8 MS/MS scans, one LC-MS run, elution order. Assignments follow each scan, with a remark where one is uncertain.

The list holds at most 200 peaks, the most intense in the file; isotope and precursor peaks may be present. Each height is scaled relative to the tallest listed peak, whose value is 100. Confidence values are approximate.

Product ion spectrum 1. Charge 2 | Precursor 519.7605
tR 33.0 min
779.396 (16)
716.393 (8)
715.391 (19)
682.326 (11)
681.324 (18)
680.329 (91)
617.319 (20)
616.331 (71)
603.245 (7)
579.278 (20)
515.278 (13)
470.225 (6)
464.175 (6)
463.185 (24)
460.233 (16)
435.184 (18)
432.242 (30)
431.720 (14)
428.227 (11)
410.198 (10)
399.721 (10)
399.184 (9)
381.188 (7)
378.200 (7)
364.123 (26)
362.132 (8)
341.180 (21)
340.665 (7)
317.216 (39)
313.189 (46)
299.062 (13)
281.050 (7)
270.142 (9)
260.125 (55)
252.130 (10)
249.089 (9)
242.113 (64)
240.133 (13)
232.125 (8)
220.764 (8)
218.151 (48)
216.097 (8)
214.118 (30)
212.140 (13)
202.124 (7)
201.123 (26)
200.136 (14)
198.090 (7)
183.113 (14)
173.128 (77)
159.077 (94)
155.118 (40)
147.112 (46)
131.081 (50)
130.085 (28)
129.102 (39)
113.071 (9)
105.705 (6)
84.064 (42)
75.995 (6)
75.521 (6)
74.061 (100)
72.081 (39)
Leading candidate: TGTVTM[Oxidation]DVAK - 99%
Molecular formula: C42H75N11O17S | Bonds covered: 8 of 9 | Protein: Large ribosomal subunit protein uL1 (rplA, P66095) | Protein positions: 142-151 | Organism: Streptococcus pneumoniae | Order not fixed by the main ion series: T1-G2
Assigned peaks: 74.06 = a1, 159.08 = b2, 680.33 = y6, 616.33 = y6-64, 242.11 = b3-18, 260.13 = b3, 131.08 = a2, 218.15 = y2, 147.11 = y1, 72.08 = imm V, 317.22 = y3, 129.10 = y1-18, 432.24 = y4, 130.09 = y1-17, 201.12 = y2-17, 463.19 = int. VTM[Oxidation]D, 341.18 = b4-18, 579.28 = y5, 460.23 = b5, 779.40 = y7, 431.72 = y8-18^2+, 515.28 = y5-64, 249.09 = int. TM[Oxidation], 232.13 = a3, 381.19 = y7-18^2+, 340.67 = y6^2+

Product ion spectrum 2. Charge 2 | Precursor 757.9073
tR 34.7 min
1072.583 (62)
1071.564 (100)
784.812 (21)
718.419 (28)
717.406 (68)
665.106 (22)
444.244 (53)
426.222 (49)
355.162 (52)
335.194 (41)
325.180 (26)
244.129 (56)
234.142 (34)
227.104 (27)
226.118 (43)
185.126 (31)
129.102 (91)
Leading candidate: KDVTPEQPTAITSK - 90%
Molecular formula: C65H111N17O24 | Bonds covered: 5 of 13 | Protein: Membrane protein insertase YidC 1 (yidC1, Q97NP5) | Protein positions: 281-294 | Organism: Streptococcus pneumoniae | Order not fixed by the main ion series: K1-D2, V3-T4, P5-Q7, P8-I11, S13-K14
Assigned peaks: 1071.56 = y10, 129.10 = y1-18, 717.41 = y7, 244.13 = b2, 444.24 = b4, 355.16 = int. PEQ, 226.12 = b2-18, 335.19 = y3, 234.14 = y2, 185.13 = int. AI, 227.10 = b2-17, 325.18 = b3-18

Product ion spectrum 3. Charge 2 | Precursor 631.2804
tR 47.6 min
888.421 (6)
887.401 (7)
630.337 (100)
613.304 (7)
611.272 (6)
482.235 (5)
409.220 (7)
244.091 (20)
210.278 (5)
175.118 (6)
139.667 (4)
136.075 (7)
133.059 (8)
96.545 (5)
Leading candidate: DQMYIEGSYR - 90%
Molecular formula: C54H80N14O19S | Bonds covered: 4 of 9 | Protein: Phosphatidylglycerol--prolipoprotein diacylglyceryl transferase (lgt, Q97Q19) | Protein positions: 157-166 | Organism: Streptococcus pneumoniae | Order not fixed by the main ion series: D1-Q2, M3-I5, G7-Y9
Assigned peaks: 244.09 = b2, 136.08 = imm Y, 611.27 = y5, 175.12 = y1, 482.24 = y4

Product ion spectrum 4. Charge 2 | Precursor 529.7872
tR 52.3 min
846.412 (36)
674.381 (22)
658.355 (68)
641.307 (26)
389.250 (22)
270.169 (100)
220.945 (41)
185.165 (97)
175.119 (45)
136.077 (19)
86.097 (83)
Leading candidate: VIGMPGDTIR - 90%
Molecular formula: C45H79N13O14S | Bonds covered: 4 of 9 | Protein: Signal peptidase I (lepB, O07344) | Protein positions: 78-87 | Organism: Streptococcus pneumoniae | Order not fixed by the main ion series: V1-I2, G3-M4, P5-D7, T8-I9
Assigned peaks: 185.17 = a2, 86.10 = imm L/I, 658.36 = y6, 175.12 = y1, 846.41 = y8, 389.25 = y3

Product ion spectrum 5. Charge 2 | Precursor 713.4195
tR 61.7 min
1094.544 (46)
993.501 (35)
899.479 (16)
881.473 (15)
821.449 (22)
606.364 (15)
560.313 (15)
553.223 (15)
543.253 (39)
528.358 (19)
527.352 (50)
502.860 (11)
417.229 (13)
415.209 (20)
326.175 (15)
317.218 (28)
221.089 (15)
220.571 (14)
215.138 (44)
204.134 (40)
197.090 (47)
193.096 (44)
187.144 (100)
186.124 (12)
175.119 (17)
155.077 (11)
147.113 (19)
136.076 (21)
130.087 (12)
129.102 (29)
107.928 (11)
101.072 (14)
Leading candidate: TLEALQKDPLLGK - 45%; else TIEALQKDPLLGK - 45%
Assigned peaks for the leading candidate: 187.14 = a2, 527.35 = y5, 215.14 = b2, 204.13 = y2, 129.10 = y1-18, 317.22 = y3, 147.11 = y1, 528.36 = y5 iso1, 899.48 = b8, 326.18 = b3-18, 881.47 = b8-18, 101.07 = imm Q, 130.09 = y1-17, 186.12 = y2-18

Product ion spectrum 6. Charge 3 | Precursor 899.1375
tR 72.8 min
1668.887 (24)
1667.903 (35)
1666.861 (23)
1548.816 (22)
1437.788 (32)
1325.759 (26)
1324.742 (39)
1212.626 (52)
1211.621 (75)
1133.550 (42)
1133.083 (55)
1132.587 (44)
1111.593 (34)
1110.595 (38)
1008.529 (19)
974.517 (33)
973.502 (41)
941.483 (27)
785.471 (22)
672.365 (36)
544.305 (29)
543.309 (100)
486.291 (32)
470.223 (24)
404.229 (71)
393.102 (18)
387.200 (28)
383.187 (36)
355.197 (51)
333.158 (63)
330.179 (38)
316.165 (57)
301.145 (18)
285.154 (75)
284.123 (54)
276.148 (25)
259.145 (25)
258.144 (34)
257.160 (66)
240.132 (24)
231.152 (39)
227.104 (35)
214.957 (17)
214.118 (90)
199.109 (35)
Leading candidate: GVGAFPEGVSQTQLITHSTLEGPIEK - 90%
Molecular formula: C119H191N31O40 | Bonds covered: 12 of 25 | Protein: PTS system, IIC component (SP_0647, A0A0H2UP20) | Protein positions: 416-441 | Organism: Streptococcus pneumoniae | Order not fixed by the main ion series: G1-G3, P6-V9, S10-Q11, T12-Q13, S18-L20, P23-K26
Assigned peaks: 543.31 = y5, 214.12 = b3, 285.15 = b4, 1211.62 = y11, 257.16 = a4, 316.17 = int. AFP, 1133.08 = y21^2+ iso1, 284.12 = int. PEG, 1212.63 = y11 iso1, 1132.59 = y21^2+, 973.50 = y9, 1110.60 = y10, 672.37 = y6, 199.11 = int. PE-28, 227.10 = int. PE, 258.14 = y2-18, 1111.59 = y10 iso1, 486.29 = y4, 1437.79 = y13, 941.48 = y17^2+, 470.22 = int. PEGVS, 1666.86 = y15, 1548.82 = y14-17

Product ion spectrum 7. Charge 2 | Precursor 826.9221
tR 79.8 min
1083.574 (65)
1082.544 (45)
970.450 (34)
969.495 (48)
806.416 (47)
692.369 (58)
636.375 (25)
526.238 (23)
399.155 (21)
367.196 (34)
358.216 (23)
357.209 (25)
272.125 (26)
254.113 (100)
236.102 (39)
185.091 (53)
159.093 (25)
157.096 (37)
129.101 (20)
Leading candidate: ADPSSILYNGPFLMK - 60%
Assigned peaks: 254.11 = int. PSS-18, 692.37 = y6, 969.50 = y8, 806.42 = y7, 272.13 = int. PSS, 129.10 = y1-18

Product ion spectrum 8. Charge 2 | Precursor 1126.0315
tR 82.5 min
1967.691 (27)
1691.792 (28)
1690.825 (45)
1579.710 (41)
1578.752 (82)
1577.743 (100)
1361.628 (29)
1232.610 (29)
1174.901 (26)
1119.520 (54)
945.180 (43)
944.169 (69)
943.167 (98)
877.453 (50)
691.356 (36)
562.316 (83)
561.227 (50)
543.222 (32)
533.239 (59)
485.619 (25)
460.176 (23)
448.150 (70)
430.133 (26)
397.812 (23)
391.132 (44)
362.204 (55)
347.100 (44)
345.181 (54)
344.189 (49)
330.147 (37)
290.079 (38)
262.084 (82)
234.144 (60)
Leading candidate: TC[Carbamidomethyl]EGLISEEINQWESIQSK - 99%
Molecular formula: C95H151N25O36S | Bonds covered: 12 of 18 | Protein: DUF4231 domain-containing protein (SP_1926, A0A0H2URJ8) | Protein positions: 127-145 | Organism: Streptococcus pneumoniae | Order not fixed by the main ion series: T1-C2, S7-E9, N11-Q12, S15-I16, S18-K19
Assigned peaks: 1577.74 = y13, 562.32 = y5, 262.08 = b2, 1578.75 = y13 iso1, 448.15 = b4, 234.14 = y2, 533.24 = a5, 362.20 = y3, 1119.52 = y9, 345.18 = y3-17, 877.45 = y7, 561.23 = b5, 344.19 = y3-18, 1690.83 = y14, 391.13 = b3, 347.10 = int. C[Carbamidomethyl]EG, 290.08 = int. C[Carbamidomethyl]E, 691.36 = y6, 543.22 = b5-18, 1232.61 = y10, 430.13 = b4-18

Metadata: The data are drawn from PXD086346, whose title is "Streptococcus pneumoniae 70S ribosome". Derived from Streptococcus pneumoniae TIGR4. Peptides were generated by digestion with trypsin. Tandem mass spectra were obtained on Q Exactive HF.